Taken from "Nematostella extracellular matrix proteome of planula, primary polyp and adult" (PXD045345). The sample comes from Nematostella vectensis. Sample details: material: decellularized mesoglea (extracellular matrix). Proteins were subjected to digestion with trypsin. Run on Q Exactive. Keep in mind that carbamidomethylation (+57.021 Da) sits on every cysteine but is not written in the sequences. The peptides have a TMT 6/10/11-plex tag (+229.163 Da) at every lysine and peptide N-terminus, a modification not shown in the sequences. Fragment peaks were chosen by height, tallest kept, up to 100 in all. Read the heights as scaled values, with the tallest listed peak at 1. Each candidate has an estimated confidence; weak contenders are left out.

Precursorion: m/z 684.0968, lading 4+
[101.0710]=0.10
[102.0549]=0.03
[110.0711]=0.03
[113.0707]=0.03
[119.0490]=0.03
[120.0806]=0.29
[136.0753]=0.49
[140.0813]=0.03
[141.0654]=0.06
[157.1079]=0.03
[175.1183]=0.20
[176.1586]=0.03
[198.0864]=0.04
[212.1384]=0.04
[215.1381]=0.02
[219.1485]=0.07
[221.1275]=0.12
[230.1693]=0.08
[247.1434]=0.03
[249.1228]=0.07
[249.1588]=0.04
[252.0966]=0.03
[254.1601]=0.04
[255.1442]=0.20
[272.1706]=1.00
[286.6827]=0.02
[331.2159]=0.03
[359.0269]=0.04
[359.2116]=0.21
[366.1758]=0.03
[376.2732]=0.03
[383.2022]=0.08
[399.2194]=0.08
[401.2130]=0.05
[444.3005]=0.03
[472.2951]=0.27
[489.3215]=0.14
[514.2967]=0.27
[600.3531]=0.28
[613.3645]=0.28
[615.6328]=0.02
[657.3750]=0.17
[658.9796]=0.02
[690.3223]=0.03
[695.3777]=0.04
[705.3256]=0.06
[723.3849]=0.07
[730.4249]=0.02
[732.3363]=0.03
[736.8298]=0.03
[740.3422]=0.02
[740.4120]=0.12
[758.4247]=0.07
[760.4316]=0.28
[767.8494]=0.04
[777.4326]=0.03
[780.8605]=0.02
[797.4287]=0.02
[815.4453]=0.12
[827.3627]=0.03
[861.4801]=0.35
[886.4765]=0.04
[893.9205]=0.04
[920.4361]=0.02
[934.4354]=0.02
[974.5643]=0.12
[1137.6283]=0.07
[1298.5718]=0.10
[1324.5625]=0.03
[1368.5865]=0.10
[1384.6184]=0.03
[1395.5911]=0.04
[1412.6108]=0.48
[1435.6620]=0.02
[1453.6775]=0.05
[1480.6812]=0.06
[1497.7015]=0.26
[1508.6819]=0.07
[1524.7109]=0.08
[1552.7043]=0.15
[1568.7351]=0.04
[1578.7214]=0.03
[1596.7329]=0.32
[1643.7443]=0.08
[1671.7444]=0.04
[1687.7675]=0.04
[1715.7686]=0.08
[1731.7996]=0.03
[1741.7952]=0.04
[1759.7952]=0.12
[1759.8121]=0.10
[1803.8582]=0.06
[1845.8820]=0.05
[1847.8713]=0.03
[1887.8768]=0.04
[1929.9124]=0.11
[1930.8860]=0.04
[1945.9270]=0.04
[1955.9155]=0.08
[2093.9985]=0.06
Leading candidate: ELQGTGASTGENIAYITFVLEPR, carrying a calcium ion in place of two protons (+37.947 Da) at an undetermined site (confidence 90%)
Source protein: Arp2/3 complex 34 kDa subunit (NEMVEDRAFT_v1g241492, A7RY65) | Protein positions: 206-228 | Organism: Nematostella vectensis | Neutral mass: 2732.358 Da
What each peak is: 175.1183: y1 +R, 272.1706: y2 +P, 401.2130: y3 +E, 514.2967: y4 +L, 613.3645: y5 +V, 760.4316: y6 +F, 861.4801: y7 +T, 974.5643: y8 +I, 1137.6283: y9 +Y, 1847.8713: y16, 359.2116: b1 +E, 472.2951: b2 +L, 600.3531: b3 +Q, 657.3750: b4 +G, 758.4247: b5 +T, 815.4453: b6 +G, 886.4765: b7 +A, 1298.5718: b11, 1412.6108: b12 +N, 1596.7329: b14 +IA, 1759.7952: b15 +Y, 157.1079: y1-18, 254.1601: y2-18, 255.1442: y2-17, 383.2022: y3-18, 740.4120: b5-18, 797.4287: b6-18, 1395.5911: b12-17, 1508.6819: b13-17, 1578.7214: b14-18, 1741.7952: b15-18, 1955.9155: b17-18, 331.2159: a1, 444.3005: a2, 730.4249: a5, 1384.6184: a12, 1568.7351: a14, 1731.7996: a15, 215.1381: int. IT, 219.1485: int. FV-28, 221.1275: int. TF-28, 247.1434: int. FV, 249.1228: int. TF, 101.0710: imm. Q, 102.0549: imm. E, 120.0806: imm. F, 136.0753: imm. Y, 230.1693: whole tag